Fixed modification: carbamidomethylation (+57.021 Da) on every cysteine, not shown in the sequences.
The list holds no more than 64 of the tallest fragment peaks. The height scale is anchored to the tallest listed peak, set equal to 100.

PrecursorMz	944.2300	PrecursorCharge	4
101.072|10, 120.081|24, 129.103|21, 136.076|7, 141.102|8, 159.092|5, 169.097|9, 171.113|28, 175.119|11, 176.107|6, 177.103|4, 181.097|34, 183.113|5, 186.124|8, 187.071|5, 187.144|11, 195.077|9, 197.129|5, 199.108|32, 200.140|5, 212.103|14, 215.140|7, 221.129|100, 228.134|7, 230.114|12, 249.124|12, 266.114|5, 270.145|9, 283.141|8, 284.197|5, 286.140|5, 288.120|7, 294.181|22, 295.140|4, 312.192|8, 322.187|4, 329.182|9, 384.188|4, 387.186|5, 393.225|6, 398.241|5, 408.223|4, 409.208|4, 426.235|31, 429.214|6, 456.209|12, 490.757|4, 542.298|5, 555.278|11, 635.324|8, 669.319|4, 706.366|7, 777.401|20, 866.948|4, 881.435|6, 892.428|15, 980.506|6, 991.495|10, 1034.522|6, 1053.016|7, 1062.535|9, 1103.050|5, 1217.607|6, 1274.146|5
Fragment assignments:
101.072,Imm-Q
120.081,Imm-F
175.119,y_1
212.103,ATG-H2O internal
221.129,a_2
230.114,ATG internal
249.124,b_2
270.145,PAT internal
283.141,NPA internal
286.140,GEV internal
288.120,TGE internal
294.181,PTI-H2O internal
312.192,PTI internal
322.187,y_2
329.182,TIN internal
384.188,NPAT internal
387.186,TGEV internal
393.225,y_3
426.235,PTIN internal
429.214,b_4-H2O
456.209,PATGE internal
542.298,b_5-H2O
555.278,PATGEV internal
635.324,y_5
706.366,y_6
777.401,y_7
866.948,y_16++
892.428,y_8
991.495,y_9
1053.016,y_20++
1062.535,y_10
Best match: TFPTINPATGEVITQVAEGDKADIDKAVDAANQAFR - 90%
PTMs: none; Elemental formula: C164H261N45O57; Calculated mass: 3772.8908 Da; Mass error: +0.0 ppm; Matched intensity: 59%; Bonds covered: 12 of 35; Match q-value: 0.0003; Order not shown by the fragments: T1-F2, P3-V16, A17-D20, K21-K26, N32-Q33

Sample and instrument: Organism: Macrostomum lignano. Footprint, tail tissue or PNA pull-down proteins reduced (DTT), alkylated (iodoacetamide), digested with trypsin, chymotrypsin, V8, LysC or LysN, ZipTip C18 cleanup; nano-HPLC C18 column coupled to Q Exactive. Sample details: strain: DV1. Proteins were cut into peptides with trypsin. The instrument in this experiment was Q Exactive; ions were fragmented by HCD.